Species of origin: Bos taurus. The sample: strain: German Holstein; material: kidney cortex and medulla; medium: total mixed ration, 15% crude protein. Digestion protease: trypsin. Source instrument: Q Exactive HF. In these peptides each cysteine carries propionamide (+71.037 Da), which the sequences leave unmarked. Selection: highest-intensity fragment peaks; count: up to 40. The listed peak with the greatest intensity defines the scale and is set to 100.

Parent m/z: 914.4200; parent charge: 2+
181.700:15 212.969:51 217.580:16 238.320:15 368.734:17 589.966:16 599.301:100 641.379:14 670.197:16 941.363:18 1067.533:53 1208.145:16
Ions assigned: 599.301 = y5 | 1067.533 = y10
Best match: SNQNSETPAQATPPEEK
Probability correct: 0.60